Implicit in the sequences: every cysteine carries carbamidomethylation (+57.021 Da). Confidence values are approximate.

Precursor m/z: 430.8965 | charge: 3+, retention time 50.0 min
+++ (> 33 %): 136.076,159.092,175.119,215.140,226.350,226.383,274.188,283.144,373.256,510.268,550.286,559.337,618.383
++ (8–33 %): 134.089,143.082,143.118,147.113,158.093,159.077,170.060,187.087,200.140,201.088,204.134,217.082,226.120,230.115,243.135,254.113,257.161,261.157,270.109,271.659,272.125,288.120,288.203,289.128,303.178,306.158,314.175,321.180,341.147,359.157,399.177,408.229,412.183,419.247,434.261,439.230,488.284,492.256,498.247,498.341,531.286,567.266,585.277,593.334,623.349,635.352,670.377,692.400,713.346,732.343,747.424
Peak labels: 158.093 (y1-NH3), 159.092 (immonium W), 175.119 (y1), 257.161 (y2-NH3), 271.659 (y4-NH3++), 274.188 (y2), 373.256 (y3), 399.177 (b3), 498.247 (b4), 559.337 (y4), 567.266 (b5-H2O), 585.277 (b5), 732.343 (b6)
Proposed peptide: FNHVSFWVVR
Posterior probability: 0.99
PTMs: none; Molecular formula: C63H87N17O13; Monoisotopic mass: 1289.6669 Da; Mass error: +0.6 ppm; Matched intensity: 29%; Backbone bonds with an ion: 7 of 9; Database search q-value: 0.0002; Source protein: Ras-specific guanine nucleotide-releasing factor RalGPS2 (RALGPS2, Q86X27); Organism: Homo sapiens

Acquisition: The sample was sourced from Homo sapiens. Peptides were produced with trypsin as the protease. Note that the data were acquired on Orbitrap Exploris 480 with HCD fragmentation.